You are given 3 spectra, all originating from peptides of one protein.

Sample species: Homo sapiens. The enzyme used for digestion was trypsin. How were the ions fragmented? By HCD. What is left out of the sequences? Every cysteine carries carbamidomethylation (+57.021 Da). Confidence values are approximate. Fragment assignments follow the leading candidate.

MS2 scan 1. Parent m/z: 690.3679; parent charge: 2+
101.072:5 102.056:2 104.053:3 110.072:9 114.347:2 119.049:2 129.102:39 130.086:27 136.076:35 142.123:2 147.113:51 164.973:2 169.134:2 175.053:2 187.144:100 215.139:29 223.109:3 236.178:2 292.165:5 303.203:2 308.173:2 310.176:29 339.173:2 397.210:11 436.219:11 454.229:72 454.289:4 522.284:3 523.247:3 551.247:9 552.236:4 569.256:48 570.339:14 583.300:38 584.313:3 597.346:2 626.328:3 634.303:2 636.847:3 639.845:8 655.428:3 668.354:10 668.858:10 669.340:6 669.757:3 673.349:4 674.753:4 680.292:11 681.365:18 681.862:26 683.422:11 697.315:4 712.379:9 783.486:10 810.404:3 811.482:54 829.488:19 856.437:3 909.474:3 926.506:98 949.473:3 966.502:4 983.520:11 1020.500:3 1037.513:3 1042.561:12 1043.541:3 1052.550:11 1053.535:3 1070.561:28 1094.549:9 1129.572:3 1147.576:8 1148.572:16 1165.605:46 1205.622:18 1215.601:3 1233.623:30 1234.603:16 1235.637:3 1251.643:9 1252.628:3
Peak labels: 147.113 is y1, 310.176 is y2, 397.210 is y3, 454.229 is y4, 569.256 is y5, 697.315 is y6, 810.404 is y7, 966.502 is y8, 1094.549 is y9, 1165.605 is y10, 583.300 is y10(2+), 639.845 is y11(2+), 215.139 is b2, 570.339 is b5, 683.422 is b6, 811.482 is b7, 926.506 is b8, 983.520 is b9, 1070.561 is b10, 1233.623 is b11, 129.102 is y1-H2O, 130.086 is y1-NH3, 292.165 is y2-H2O, 436.219 is y4-H2O, 551.247 is y5-H2O, 552.236 is y5-NH3, 680.292 is y6-NH3, 949.473 is y8-NH3, 1147.576 is y10-H2O, 1148.572 is y10-NH3, 909.474 is b8-NH3, 1052.550 is b10-H2O, 1053.535 is b10-NH3, 1215.601 is b11-H2O, 187.144 is a2, 655.428 is a6, 783.486 is a7, 1042.561 is a10, 1205.622 is a11, 681.365 is precursor-H2O(2+), 681.862 is precursor-NH3(2+), 101.072 is imm(Q), 136.076 is imm(Y)
Plausible peptides: {"TIAQRIQN(+0.98)GSYK": 0.99}

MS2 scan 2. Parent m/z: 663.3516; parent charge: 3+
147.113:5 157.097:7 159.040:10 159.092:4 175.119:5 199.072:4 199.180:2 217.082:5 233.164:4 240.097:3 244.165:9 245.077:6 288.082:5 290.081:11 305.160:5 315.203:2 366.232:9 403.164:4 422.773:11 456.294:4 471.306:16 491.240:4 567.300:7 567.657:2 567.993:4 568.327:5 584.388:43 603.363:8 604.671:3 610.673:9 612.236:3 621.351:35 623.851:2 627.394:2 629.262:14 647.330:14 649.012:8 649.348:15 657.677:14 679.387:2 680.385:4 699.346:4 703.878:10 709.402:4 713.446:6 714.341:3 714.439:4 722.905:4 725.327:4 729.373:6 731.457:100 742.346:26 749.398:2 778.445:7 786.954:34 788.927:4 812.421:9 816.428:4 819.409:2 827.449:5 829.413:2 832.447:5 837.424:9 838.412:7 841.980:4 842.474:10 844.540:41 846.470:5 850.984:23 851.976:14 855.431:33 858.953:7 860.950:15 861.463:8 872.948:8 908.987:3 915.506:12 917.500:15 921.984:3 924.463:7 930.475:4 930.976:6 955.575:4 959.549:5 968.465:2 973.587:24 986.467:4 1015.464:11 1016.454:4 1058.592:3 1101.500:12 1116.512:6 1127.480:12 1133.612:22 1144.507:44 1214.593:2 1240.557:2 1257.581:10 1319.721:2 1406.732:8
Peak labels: 147.113 is y1, 244.165 is y2, 315.203 is y3, 471.306 is y4, 584.388 is y5, 731.457 is y6, 366.232 is y6(2+), 844.540 is y7, 422.773 is y7(2+), 973.587 is y8, 1133.612 is y9, 623.851 is y10(2+), 786.954 is y13(2+), 850.984 is y14(2+), 567.657 is y14(3+), 915.506 is y15(2+), 610.673 is y15(3+), 159.040 is b1, 288.082 is b2, 629.262 is b5, 742.346 is b6, 855.431 is b7, 1015.464 is b8, 1144.507 is b9, 1257.581 is b10, 837.424 is b13(2+), 872.948 is b14(2+), 955.575 is y8-H2O, 778.445 is y13-NH3(2+), 841.980 is y14-H2O(2+), 842.474 is y14-NH3(2+), 612.236 is b5-NH3, 725.327 is b6-NH3, 838.412 is b7-NH3, 1127.480 is b9-NH3, 1240.557 is b10-NH3, 1116.512 is a9, 657.677 is precursor-NH3(3+), 290.081 is CE internal, 403.164 is LCE internal, 567.993 is y14(3+) M+1, 568.327 is y14(3+) M+2
Plausible peptides: {"(+43.01)-DEQGRLLCELFIRAPK": 0.99}

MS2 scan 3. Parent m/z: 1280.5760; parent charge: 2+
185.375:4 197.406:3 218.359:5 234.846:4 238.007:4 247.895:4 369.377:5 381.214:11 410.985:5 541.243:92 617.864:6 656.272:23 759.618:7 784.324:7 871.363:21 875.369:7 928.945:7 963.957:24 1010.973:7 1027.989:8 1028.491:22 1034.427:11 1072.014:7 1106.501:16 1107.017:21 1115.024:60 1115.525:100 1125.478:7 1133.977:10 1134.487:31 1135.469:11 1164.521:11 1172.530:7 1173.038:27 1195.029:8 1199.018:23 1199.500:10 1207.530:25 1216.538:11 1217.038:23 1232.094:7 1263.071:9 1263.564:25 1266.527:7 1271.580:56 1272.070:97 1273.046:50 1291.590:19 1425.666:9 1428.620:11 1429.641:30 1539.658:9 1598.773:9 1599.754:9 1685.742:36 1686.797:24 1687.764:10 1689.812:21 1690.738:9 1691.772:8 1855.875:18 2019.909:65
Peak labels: 381.214 is y3, 541.243 is y4, 656.272 is y5, 784.324 is y6, 871.363 is y7, 1034.427 is y8, 1135.469 is y9, 1291.590 is y10, 1428.620 is y11, 1685.742 is y14, 1855.875 is y16, 963.957 is y17(2+), 1027.989 is y19(2+), 1115.024 is y21(2+), 1172.530 is y22(2+), 875.369 is b10, 1425.666 is b15, 1689.812 is b17, 2019.909 is b20, 1133.977 is b22(2+), 1207.530 is b23(2+), 1106.501 is y21-NH3(2+), 1125.478 is b22-NH3(2+), 1199.018 is b23-NH3(2+), 1271.580 is precursor-H2O(2+), 1272.070 is precursor-NH3(2+), 1115.525 is y21(2+) M+1
Plausible peptides: {"SEDSSGAAGLSGLHRTYSQDCSFK": 0.99}

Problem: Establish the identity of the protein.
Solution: Protein polybromo-1 (PBRM1, Q86U86).